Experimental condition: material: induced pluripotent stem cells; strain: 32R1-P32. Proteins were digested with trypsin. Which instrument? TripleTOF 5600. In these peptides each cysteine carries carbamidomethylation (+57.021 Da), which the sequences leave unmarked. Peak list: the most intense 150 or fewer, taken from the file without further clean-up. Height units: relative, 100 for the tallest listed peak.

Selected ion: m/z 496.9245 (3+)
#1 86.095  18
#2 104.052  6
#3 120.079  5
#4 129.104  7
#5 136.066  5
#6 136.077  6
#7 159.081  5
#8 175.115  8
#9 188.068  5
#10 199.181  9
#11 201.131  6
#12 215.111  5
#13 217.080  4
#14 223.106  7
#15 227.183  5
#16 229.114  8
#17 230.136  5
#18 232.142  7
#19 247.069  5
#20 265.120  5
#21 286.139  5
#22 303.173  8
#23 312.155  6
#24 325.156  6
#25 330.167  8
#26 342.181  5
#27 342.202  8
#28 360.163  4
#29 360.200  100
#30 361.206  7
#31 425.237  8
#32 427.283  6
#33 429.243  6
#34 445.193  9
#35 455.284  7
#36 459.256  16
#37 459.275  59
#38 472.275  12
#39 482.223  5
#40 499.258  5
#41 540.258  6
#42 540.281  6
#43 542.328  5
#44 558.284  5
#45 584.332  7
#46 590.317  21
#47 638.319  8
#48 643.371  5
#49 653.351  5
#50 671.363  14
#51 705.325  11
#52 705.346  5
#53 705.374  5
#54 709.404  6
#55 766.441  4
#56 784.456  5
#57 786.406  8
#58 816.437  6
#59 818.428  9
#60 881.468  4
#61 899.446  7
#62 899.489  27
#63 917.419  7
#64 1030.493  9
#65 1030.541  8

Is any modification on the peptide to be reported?
None.

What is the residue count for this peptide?
The peptide is 14 residues long.

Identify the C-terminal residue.
Arginine, symbol R.

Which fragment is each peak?
232.142: y2+
303.173: y3+
360.200: y4+
459.275: y5+
230.136: y5++
590.317: y6+
705.325: y7+
818.428: y8+
342.202: b3+
455.284: b4+
542.328: b5+
671.363: b6+
784.456: b7+
899.489: b8+
1030.493: b9+
215.111: y2-NH3+
653.351: b6-H2O+
766.441: b7-H2O+
881.468: b8-H2O+
199.181: a2+
643.371: a6+
312.155: ISE-H2O internal
330.167: ISE internal
360.163: LDM internal
445.193: DISE internal
86.095: L/I immonium
104.052: M immonium
361.206: y4+ isotope

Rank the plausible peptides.
LLDISELDMVGAGR (near certain, 99%)

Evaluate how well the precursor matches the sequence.
Using the theoretical m/z of 496.9291, one obtains an error of -9.2 ppm.